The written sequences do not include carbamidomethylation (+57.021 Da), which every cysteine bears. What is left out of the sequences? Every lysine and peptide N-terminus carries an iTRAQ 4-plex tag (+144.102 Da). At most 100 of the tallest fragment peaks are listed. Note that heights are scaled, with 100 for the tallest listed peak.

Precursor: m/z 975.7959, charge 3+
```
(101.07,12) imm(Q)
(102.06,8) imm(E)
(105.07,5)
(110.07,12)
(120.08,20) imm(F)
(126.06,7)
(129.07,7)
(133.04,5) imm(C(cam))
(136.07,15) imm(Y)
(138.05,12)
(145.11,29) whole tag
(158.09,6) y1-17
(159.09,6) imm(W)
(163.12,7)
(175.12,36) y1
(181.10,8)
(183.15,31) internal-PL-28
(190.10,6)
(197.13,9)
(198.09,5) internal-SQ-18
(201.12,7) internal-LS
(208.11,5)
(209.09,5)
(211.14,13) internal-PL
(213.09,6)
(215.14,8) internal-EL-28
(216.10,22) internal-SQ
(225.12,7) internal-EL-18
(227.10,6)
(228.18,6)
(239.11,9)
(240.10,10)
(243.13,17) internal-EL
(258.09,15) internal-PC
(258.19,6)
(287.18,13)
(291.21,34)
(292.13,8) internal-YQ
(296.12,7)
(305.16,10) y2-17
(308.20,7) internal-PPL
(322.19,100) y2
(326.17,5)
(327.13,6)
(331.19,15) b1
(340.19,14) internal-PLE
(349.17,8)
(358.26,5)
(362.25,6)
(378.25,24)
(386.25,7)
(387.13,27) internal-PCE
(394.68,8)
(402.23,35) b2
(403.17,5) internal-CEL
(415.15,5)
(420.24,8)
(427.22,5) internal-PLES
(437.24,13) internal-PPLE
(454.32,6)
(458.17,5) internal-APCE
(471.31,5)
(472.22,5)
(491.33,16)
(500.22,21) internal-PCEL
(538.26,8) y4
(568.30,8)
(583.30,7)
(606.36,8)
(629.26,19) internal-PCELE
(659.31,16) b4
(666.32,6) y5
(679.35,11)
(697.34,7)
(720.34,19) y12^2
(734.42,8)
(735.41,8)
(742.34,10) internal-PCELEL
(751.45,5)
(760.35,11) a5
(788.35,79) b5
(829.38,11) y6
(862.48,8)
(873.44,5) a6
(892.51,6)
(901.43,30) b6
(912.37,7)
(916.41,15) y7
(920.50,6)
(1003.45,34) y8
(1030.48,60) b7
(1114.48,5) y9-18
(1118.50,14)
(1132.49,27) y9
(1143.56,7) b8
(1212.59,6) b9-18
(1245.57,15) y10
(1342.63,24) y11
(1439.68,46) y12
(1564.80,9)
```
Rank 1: WAPCELELSQQPPLESSYQTDFR [99%]
Mass error: -3.9 ppm; Explained intensity: 71%; Bonds covered: 18 of 22; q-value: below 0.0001; Protein: Domain of unknown function with conserved HDNR motif domain-containing protein (BC048562, Q8CDT2); Residues: 93-115; Protein's organism: Mus musculus; Order taken from the database: P3-C4, S9-Q11, T20-D21

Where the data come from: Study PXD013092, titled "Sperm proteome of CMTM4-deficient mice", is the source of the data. Organism: Mus musculus. The protein sample was treated with trypsin for digestion. Measurements were performed with Q Exactive as the instrument.